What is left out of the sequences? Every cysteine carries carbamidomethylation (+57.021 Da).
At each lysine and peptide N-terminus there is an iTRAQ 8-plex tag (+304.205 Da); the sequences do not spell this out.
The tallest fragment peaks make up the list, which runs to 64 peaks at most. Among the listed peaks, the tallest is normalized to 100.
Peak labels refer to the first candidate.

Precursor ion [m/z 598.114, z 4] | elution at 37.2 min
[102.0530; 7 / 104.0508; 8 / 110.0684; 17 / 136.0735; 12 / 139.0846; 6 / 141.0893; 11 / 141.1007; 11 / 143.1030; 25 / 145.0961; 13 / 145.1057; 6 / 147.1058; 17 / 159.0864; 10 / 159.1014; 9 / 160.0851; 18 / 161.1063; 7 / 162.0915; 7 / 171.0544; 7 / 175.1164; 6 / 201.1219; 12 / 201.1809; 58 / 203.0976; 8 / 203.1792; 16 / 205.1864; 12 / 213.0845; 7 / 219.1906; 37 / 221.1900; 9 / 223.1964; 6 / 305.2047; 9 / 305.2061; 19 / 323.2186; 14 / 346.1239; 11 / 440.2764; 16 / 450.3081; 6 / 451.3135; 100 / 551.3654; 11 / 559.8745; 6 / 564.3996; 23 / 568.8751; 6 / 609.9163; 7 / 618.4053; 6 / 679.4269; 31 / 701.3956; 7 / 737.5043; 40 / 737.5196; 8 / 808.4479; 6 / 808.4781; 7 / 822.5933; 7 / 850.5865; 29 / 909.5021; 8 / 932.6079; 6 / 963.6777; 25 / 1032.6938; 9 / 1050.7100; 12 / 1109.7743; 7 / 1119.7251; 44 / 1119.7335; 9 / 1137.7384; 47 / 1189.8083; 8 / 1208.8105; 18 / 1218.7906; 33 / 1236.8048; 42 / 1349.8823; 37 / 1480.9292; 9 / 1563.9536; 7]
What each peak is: y1 +K (451.31) | y2 +I (564.40) | y3 +D (679.43) | y4 +E (808.48) | y5 +T (909.50) | b1 +K (737.52) | b2 +I (850.59) | b3 +I (963.68) | b4 +S (1050.71) | b5 +S (1137.74) | b6 +V (1236.80) | b7 +I (1349.88) | b8 +M (1480.93) | b4-H2O (1032.69) | b5-H2O (1119.73) | b6-H2O (1218.79) | b9-H2O (1563.95) | a2 (822.59) | a6 (1208.81) | int IS (201.12) | int TED (346.12) | E immonium (102.05) | M immonium (104.05)
Peptide: KIISSVIMTEDIK
ID confidence: 0.99
Modifications: only the fixed ones | Matched intensity: 47% | Bonds covered: 12 of 12 | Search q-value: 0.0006 | Source protein: Eukaryotic translation initiation factor 4 gamma 1 (Eif4g1, Q6NZJ6) | Location: 718-730 | Species: Mus musculus | Order taken from the database: none

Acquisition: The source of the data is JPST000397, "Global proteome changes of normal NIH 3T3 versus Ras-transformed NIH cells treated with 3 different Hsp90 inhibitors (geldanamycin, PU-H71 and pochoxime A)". Organism: Mus musculus. Conditions of this sample: material: cultured fibroblast cells; time: 24 h treatment; medium: DMEM with 10% fetal bovine serum; mixed in run: normal NIH-3T3 and Ras-transformed NIH-3T3 cells treated with vehicle (DMSO), geldanamycin, PU-H71 or pochoxime A. The proteins underwent trypsin digestion. The instrument in this experiment was TripleTOF 5600.